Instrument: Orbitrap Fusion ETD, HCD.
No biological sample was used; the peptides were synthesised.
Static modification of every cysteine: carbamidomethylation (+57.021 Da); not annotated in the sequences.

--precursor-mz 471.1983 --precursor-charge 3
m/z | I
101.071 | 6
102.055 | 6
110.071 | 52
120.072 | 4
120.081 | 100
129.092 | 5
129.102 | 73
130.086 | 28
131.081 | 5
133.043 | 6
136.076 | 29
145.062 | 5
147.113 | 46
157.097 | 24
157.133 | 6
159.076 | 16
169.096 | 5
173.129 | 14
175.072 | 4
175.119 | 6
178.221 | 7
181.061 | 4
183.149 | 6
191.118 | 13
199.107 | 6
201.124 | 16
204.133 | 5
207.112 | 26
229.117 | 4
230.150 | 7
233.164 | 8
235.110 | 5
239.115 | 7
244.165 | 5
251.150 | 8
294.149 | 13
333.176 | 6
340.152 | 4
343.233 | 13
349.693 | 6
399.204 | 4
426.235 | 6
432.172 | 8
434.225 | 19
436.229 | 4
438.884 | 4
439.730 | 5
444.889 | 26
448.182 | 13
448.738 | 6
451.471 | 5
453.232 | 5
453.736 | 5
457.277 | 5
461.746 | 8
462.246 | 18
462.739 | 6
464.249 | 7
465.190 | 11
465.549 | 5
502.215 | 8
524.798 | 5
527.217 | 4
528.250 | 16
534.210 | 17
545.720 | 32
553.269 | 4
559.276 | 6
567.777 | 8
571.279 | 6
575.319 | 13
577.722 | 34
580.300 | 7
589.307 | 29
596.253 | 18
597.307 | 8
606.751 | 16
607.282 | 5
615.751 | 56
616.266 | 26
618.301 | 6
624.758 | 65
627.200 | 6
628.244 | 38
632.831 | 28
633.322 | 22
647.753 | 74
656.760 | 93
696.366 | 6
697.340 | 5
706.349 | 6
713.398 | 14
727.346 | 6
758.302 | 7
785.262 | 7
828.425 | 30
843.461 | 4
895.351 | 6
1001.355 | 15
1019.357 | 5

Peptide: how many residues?
Residue count: 13.

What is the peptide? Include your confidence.
1. VGTSGDHDDSFM[Oxidation]K (99%)

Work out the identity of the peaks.
m/z 110.07: immonium H
m/z 120.08: immonium F
m/z 129.10: a2
m/z 130.09: y1-NH3
m/z 131.08: internal GT-CO
m/z 145.06: internal SG
m/z 147.11: y1
m/z 157.10: b2
m/z 159.08: internal GT
m/z 207.11: internal SF-CO
m/z 230.15: a3
m/z 235.11: internal SF
m/z 294.15: y2
m/z 448.18: y7++
m/z 464.25: y4-CH4SO
m/z 465.19: p-H2O+++
m/z 502.22: y9-CH4SO++
m/z 528.25: y4
m/z 534.21: y9++
m/z 545.72: y10-CH4SO++
m/z 577.72: y10++
m/z 596.25: y11-CH4SO++
m/z 624.76: y12-CH4SO++
m/z 628.24: y11++
m/z 647.75: y12-H2O++
m/z 656.76: y12++
m/z 758.30: y6
m/z 895.35: y7

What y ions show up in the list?
y1, y2, y4, y6, y7, y9, y10, y11 and y12.